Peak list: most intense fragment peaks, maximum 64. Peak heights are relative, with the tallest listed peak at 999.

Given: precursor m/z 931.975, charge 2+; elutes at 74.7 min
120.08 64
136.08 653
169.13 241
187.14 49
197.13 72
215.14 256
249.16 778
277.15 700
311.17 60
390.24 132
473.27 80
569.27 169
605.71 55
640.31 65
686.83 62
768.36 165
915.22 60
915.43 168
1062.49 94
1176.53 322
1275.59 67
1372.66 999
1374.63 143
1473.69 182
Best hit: YLLTPVNFFQAGYSSR (confidence 99%)
Modifications: none | Taxon: Homo sapiens | Measured neutral mass: 1861.935 Da
Explained peaks:
| m/z | ion |
|---|---|
| 569.27 | y(5) |
| 640.31 | y(6) |
| 768.36 | y(7) |
| 915.43 | y(8) |
| 1062.49 | y(9) |
| 1176.53 | y(10) |
| 1275.59 | y(11) |
| 1372.66 | y(12) |
| 686.83 | y(12)(2+) |
| 1473.69 | y(13) |
| 277.15 | b(2) |
| 390.24 | b(3) |
| 473.27 | b(4)-H2O |
| 249.16 | a(2) |
| 169.13 | int. PV-CO |
| 187.14 | int. LT-CO |
| 197.13 | int. PV |
| 215.14 | int. LT |
| 311.17 | int. PVN |
| 120.08 | imm(F) |
| 136.08 | imm(Y) |

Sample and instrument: organism=Homo sapiens. The sample: strain: HEK293T; material: nuclear extract pull-down; extract: mononucleosome pull-down, in-gel digest; bait: H2AK119ub1 mononucleosome and unmodified H2A mononucleosome mixed. The protein sample was treated with trypsin for digestion. The peptide ions were fragmented by HCD; the mass spectrometer was Q Exactive.